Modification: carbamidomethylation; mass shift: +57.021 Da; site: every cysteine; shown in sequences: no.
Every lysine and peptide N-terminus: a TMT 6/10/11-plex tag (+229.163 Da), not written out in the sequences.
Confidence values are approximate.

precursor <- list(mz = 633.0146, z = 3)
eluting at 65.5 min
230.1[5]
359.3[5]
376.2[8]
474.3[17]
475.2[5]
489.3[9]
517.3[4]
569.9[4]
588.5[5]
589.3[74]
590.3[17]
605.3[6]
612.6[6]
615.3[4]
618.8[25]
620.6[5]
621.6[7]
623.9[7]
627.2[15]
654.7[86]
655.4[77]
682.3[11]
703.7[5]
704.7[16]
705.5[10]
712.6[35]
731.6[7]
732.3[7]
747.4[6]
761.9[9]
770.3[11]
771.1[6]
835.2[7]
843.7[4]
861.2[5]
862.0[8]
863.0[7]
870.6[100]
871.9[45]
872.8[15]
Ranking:
#1 QM[Oxidation]EISDAMRTLK, 0.55
#2 QMEISDAM[Oxidation]RTLK, 0.40
Localization is not certain.
Protein's organism: Homo sapiens; Neutral mass: 1896.022 Da
Marked peaks under the best match:
359.3 → y1-NH3
376.2 → y1
489.3 → y2
627.2 → p-H2O³⁺
654.7 → b9²⁺
704.7 → b10²⁺
747.4 → b4
770.3 → y11²⁺

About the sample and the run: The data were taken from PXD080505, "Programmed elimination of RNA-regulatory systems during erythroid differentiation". Organisms in this study: Homo sapiens and Mus musculus. Digestion of the proteins employed trypsin. Fragmentation | CID. Expect fragment mass errors of up to 0.5 m/z.